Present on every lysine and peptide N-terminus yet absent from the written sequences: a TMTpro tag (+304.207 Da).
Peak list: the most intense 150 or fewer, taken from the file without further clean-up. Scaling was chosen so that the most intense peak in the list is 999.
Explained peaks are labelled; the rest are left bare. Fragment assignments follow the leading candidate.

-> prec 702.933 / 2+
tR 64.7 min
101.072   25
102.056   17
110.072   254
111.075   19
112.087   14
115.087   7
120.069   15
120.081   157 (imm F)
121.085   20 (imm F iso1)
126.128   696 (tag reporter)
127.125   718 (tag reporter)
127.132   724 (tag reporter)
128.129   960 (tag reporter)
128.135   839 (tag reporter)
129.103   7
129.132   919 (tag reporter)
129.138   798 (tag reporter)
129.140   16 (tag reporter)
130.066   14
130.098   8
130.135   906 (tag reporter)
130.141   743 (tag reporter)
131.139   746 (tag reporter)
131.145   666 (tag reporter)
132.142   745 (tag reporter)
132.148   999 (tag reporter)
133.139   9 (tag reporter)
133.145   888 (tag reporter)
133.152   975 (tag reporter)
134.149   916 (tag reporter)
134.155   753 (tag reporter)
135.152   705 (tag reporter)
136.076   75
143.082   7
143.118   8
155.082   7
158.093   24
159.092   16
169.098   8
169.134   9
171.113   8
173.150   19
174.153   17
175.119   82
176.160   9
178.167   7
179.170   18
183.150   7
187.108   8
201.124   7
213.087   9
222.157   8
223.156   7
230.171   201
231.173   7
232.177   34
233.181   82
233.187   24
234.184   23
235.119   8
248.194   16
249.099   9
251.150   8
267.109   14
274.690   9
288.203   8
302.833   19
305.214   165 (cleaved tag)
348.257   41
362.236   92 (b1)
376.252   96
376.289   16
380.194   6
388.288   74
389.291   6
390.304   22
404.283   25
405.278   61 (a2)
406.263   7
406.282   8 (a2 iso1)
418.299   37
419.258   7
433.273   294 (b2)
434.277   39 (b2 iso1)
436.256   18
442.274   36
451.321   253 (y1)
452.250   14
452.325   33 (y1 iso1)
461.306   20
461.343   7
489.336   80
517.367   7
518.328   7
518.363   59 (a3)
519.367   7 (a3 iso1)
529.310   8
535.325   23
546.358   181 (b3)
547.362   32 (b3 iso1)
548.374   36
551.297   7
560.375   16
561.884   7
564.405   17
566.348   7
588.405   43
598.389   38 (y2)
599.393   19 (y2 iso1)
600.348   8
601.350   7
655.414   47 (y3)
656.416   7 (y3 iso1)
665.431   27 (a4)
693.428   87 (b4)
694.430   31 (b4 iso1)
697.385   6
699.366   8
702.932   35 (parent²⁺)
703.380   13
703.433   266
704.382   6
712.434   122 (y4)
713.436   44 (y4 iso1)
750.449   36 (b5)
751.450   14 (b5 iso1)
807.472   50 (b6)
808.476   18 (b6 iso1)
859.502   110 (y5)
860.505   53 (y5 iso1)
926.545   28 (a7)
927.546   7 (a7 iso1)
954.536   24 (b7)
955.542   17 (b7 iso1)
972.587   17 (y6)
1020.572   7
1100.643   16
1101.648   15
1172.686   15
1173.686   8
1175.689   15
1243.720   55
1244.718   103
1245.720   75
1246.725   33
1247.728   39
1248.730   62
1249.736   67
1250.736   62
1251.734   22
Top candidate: GAIFGGFK
Probability correct: 99%
PTMs: only the fixed ones
Theoretical neutral mass: 1403.8422 Da
Cleavages seen: 7 of 7
Source protein: Alcohol dehydrogenase 1 (Adh1, P00329)
Order not shown by the fragments: none

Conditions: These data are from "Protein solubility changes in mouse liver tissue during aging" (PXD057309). The sample was taken from Mus musculus. The study examines how protein solubility changes in mouse liver with age, profiling soluble and insoluble (insolubilome) protein fractions. Liver tissue fractions from mice of different ages were TMT 18-plex labelled, pooled and fractionated, so each run holds all conditions. Experimental condition: run type: fraction series; material: liver; fraction: 15. Peptides were produced with trypsin as the protease. Acquisition details: instrument Orbitrap Exploris 480, fragmentation HCD.